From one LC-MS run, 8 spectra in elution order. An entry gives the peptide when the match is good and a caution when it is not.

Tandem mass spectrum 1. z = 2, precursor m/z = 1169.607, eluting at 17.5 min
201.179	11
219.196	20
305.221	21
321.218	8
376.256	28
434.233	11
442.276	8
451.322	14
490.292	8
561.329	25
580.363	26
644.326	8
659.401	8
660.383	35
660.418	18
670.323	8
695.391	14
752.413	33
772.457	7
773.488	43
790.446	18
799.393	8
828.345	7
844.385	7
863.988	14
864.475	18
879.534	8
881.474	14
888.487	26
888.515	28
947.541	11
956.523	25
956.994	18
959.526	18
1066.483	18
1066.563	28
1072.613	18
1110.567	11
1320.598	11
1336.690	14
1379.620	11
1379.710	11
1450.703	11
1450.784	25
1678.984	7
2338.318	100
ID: (itraq8)-ANAVLN(deam)ALAEGQQ(deam)GDEK(itraq8)
Est. probability: 50%
Also possible: (itraq8)-ANAVLN(deam)ALAEGQ(deam)QGDEK(itraq8) [40%]
Protein's organism: Arachis hypogaea
Peak assignments (top candidate):
mz,ion
376.256,b1+
451.322,y1+
490.292,b2+
561.329,b3+
580.363,y2+
695.391,y3+
752.413,y4+
773.488,b5+
888.515,b6+
1072.613,b8+
1379.710,y10+

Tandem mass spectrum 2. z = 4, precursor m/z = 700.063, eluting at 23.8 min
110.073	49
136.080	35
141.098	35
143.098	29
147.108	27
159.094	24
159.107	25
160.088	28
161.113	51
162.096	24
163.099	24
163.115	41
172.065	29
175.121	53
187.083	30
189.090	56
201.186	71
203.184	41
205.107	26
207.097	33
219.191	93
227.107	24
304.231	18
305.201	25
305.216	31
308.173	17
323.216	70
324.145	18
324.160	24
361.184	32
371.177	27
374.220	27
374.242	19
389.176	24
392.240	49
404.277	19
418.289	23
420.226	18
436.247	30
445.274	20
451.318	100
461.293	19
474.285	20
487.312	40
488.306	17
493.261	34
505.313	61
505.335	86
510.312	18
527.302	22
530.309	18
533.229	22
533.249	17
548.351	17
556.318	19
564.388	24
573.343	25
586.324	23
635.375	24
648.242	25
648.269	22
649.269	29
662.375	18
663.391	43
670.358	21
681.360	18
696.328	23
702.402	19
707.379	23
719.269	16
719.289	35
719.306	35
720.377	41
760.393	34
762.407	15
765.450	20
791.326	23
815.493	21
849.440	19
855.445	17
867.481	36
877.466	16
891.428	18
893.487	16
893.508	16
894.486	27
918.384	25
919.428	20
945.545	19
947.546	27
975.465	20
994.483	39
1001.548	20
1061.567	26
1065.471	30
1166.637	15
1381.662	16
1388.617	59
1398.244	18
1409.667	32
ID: (itraq8)-MGLGN(deam)SETQGEPPEFGAAADGDADR
Est. probability: 70%
Also possible: (itraq8)-MGLGNSETQGEPPEFGAAADGDADR at M+1 [10%]
Peak assignments (top candidate):
mz,ion
175.121,y1+
305.216,cleaved tag
361.184,y3+
436.247,b1+
533.229,y5+
648.269,y6+
663.391,b4+
719.289,y7+
760.393,b5-H2O+
918.384,y10+
994.483,b7+
1065.471,y11+
1381.662,a11+
1388.617,y14+
1409.667,b11+

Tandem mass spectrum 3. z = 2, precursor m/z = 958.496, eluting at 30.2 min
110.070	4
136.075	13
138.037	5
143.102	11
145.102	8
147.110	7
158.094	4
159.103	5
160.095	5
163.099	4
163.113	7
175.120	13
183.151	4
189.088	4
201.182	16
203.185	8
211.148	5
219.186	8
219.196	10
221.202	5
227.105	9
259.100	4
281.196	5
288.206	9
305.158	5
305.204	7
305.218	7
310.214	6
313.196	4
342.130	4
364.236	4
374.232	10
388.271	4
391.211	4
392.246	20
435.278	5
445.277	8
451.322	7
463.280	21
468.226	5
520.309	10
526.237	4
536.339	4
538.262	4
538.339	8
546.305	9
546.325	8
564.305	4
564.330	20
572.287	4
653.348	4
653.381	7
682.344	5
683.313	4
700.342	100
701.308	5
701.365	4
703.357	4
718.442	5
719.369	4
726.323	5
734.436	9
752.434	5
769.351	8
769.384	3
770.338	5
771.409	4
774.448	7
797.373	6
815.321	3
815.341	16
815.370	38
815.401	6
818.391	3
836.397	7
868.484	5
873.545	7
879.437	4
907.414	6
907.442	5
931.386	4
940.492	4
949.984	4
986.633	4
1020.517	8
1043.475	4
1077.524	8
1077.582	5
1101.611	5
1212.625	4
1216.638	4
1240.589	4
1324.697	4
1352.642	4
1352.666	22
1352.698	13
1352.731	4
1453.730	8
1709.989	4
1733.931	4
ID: (itraq8)-SATPLVIDN(deam)GASYFR
Est. probability: 99%
Also possible: none in contention
Formula: C79[13C]7H134N21[15N]O27
Calculated monoisotopic mass: 1914.9994 Da
Residues the ladder does not order: P4-V6, G10-A11, S12-F14
Peak assignments:
mz,ion
136.075,immonium Y
158.094,y1-NH3+
175.120,y1+
305.158,y2-NH3+
310.214,internal PLV
392.246,b1+
445.277,b2-H2O+
463.280,b2+
468.226,y3-NH3+
536.339,a3+
546.325,b3-H2O+
564.330,b3+
572.287,y4+
653.348,internal PLVIDN(deam)
683.313,y6-NH3+
700.342,y6+
797.373,y7-H2O+
815.370,y7+
873.545,b6+
949.984,precursor-NH3++
986.633,b7+
1043.475,y9+
1352.698,y12+
1453.730,y13+

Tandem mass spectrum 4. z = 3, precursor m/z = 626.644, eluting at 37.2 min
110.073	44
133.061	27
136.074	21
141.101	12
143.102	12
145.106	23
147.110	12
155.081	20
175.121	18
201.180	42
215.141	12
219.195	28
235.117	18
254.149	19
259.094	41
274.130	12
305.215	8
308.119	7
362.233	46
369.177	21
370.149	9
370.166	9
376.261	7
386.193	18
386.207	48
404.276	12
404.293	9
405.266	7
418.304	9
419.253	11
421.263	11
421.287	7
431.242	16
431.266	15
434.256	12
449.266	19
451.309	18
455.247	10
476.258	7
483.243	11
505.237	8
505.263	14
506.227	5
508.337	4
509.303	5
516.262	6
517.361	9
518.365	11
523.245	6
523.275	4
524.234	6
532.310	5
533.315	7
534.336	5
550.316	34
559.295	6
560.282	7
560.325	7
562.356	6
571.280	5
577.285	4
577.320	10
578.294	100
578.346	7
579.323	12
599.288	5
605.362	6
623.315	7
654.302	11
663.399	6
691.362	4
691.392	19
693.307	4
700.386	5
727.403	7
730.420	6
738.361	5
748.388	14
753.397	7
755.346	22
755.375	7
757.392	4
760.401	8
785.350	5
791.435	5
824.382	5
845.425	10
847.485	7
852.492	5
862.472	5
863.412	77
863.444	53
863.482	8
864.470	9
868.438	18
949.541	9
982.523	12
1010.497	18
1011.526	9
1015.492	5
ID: (itraq8)-GSEIGDFLTMHPGVN
Est. probability: 99%
Also possible: none in contention
Formula: C75[13C]7H128N21[15N]O26S
Calculated monoisotopic mass: 1876.9296 Da
Cleavage: one end was not made by the enzyme
Residues the ladder does not order: E3-I4, G5-D6, M10-H11, P12-V14
Peak assignments:
mz,ion
110.073,immonium H
133.061,y1+
254.149,internal PGV
305.215,cleaved tag
362.233,b1+
369.177,y4-NH3+
386.207,y4+
449.266,b2+
506.227,y5-NH3+
550.316,a3+
654.302,y6+
663.399,a4+
691.392,b4+
755.346,y7+
845.425,b6-H2O+
863.444,b6+
868.438,y8+
1010.497,b7+
1015.492,y9+

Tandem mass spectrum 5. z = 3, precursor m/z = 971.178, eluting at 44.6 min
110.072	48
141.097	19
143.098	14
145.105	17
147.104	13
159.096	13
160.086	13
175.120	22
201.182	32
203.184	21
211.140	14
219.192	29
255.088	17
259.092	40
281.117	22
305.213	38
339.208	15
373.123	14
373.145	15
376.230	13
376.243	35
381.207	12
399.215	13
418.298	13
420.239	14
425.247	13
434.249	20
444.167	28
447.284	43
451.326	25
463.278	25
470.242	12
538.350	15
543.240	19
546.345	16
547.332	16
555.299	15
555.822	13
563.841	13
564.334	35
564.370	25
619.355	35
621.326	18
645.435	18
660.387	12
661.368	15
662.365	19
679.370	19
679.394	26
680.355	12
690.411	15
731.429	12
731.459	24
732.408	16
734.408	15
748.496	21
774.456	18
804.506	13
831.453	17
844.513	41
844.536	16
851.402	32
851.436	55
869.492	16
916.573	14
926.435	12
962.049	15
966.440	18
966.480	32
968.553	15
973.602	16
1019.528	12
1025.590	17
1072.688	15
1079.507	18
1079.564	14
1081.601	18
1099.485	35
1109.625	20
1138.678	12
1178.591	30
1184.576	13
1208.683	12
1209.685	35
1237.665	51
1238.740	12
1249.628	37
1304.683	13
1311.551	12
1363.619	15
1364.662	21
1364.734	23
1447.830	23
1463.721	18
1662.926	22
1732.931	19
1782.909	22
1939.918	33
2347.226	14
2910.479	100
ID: (itraq8)-AAVNALQHQPIVN(deam)AVIDGDDIIYR at M+1
Est. probability: 90%
Also possible: none in contention
Formula: C122[13C]7H208N35[15N]O40
Calculated monoisotopic mass: 2909.5554 Da
Residues the ladder does not order: Q7-H8, P10-I11, G18-D19, I21-Y23
Peak assignments:
mz,ion
110.072,immonium H
175.120,y1+
376.243,b1+
447.284,b2+
546.345,b3+
547.332,y4-NH3+
564.334,y4+
619.355,b9++
660.387,b4+
661.368,y5-H2O+
662.365,y5-H2O+ M+1
679.370,y5+
731.429,b5+
831.453,b13++
844.513,b6+
851.436,y7+
966.440,y8+
1079.507,y9+
1109.625,b8+
1178.591,y10+
1209.685,a9+
1237.665,b9+
1249.628,y11+
1364.662,y12+
1447.830,b11+
1463.721,y13+
1732.931,b14+
2347.226,b20+

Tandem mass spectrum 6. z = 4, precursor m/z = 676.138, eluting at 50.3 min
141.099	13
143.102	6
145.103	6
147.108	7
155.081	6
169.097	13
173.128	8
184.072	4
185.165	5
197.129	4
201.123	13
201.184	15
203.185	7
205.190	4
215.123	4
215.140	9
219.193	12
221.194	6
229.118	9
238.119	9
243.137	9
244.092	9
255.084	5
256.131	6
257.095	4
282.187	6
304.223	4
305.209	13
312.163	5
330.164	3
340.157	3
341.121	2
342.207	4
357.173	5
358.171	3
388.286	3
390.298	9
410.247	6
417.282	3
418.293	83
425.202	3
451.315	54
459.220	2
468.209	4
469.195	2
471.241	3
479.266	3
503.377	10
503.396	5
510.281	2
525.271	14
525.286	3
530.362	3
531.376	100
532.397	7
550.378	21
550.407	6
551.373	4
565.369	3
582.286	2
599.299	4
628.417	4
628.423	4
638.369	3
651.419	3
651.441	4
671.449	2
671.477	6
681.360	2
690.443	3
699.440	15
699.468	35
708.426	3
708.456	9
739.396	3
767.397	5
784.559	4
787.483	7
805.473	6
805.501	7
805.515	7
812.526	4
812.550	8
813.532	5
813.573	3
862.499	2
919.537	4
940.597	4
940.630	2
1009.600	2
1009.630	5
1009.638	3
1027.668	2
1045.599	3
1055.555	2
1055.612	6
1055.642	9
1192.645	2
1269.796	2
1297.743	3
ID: (itraq8)-LIPAIQN(deam)IEIVEGSGGPGTVK(itraq8)
Est. probability: 90%
Also possible: none in contention
Formula: C107[13C]14H205N29[15N]2O37
Calculated monoisotopic mass: 2700.5523 Da
Protein's organism: Arachis hypogaea
Residues the ladder does not order: I8-E9, I10-V11, E12-S14
Peak assignments:
mz,ion
155.081,internal GP
169.097,internal PA
173.128,internal TV-CO
201.123,internal TV
229.118,internal N(deam)I
244.092,internal QN(deam)
305.209,cleaved tag
357.173,internal IQN(deam)
390.298,a1+
418.293,b1+
451.315,y1+
471.241,internal N(deam)IEI
503.377,a2+
531.376,b2+
550.378,y2+
628.423,b3+
651.441,y3+
690.443,y4-H2O+
699.468,b4+
708.456,y4+
784.559,a5+
787.483,y5-H2O+
805.515,y5+
812.550,b5+
919.537,y7+
940.597,b6+
1045.599,y9-H2O+
1055.642,b7+
1192.645,y10+
1297.743,b9+

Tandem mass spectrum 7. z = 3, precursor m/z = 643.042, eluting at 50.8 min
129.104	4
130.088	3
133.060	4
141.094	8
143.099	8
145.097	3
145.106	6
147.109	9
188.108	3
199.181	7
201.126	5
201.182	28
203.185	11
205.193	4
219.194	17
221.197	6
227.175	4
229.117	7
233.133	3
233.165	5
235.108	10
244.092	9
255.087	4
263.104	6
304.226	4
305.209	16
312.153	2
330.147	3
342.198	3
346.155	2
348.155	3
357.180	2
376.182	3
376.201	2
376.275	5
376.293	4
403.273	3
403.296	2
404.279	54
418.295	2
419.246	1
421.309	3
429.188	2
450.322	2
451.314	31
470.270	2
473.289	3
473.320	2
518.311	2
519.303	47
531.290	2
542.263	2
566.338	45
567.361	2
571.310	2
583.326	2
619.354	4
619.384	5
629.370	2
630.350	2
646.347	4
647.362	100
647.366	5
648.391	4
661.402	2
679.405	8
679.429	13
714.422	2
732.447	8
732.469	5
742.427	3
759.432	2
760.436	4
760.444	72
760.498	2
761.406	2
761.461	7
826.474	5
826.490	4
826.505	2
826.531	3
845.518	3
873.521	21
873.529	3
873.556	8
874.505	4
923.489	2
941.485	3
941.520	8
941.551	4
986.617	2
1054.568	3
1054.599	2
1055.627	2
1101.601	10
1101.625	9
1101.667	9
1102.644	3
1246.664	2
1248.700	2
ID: (itraq8)-VN(deam)QLIIDFLDK(itraq8)
Est. probability: 98%
Also possible: none in contention
Formula: C75[13C]14H147N19[15N]2O25
Calculated monoisotopic mass: 1926.1287 Da
Residues the ladder does not order: none
Peak assignments:
mz,ion
305.209,cleaved tag
342.198,internal IID
376.182,internal IDF
404.279,b1+
451.314,y1+
519.303,b2+
566.338,y2+
647.366,b3+
661.402,y3-H2O+
679.429,y3+
732.447,a4+
742.427,b4-H2O+
760.444,b4+
826.505,y4+
873.529,b5+
923.489,y5-H2O+
941.520,y5+
986.617,b6+
1054.599,y6+
1101.625,b7+
1248.700,b8+

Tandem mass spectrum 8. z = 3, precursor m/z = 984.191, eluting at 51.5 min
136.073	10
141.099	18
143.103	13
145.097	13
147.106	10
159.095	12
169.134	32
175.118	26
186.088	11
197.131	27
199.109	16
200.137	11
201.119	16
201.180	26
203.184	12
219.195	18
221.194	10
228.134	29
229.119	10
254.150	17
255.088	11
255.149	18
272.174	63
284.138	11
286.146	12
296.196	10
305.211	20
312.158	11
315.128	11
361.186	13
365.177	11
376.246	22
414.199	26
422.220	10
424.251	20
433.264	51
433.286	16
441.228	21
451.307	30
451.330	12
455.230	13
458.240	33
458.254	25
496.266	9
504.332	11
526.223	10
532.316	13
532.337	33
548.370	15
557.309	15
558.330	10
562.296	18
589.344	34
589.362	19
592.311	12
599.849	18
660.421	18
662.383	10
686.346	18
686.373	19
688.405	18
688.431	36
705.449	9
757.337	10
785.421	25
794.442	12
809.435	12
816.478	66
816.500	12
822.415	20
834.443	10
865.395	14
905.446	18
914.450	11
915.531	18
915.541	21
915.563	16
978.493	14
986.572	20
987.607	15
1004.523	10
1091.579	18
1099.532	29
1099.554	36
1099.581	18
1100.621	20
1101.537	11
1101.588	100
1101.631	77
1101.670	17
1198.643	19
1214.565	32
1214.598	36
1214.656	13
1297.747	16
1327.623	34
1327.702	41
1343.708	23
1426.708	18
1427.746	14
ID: (itraq8)-QVGVQVADPVVQVLN(deam)GQEVEVWPR
Est. probability: 98%
Also possible: none in contention
Formula: C125[13C]7H212N35[15N]O40
Calculated monoisotopic mass: 2949.5867 Da
Residues the ladder does not order: A7-D8, P9-V10, V11-Q12, V13-L14, G16-E18
Peak assignments:
mz,ion
175.118,y1+
255.149,y2-NH3+
272.174,y2+
296.196,internal PVV
305.211,cleaved tag
312.158,internal DPV
315.128,internal GQE
414.199,internal QVAD
433.264,b1+
441.228,y3-NH3+
458.254,y3+
532.337,b2+
557.309,y4+
589.362,b3+
686.373,y5+
688.431,b4+
785.421,y6+
816.478,b5+
915.563,b6+
1099.554,y9+
1101.631,b8+
1214.565,y10+
1297.747,b10+
1426.708,y12+

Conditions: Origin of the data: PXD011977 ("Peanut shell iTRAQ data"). The origin of the sample is Arachis hypogaea. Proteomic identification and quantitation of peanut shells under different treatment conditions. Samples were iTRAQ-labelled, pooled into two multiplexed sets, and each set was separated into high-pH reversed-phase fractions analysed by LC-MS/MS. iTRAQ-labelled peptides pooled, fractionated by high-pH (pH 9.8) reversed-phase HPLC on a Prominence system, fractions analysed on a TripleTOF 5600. Experimental condition: run type: fraction series; material: shell; extract: high-pH reversed-phase peptide fraction; itraq channels: mixed treatment conditions. Peptides were generated by digestion with trypsin. The measurements were made on TripleTOF 5600.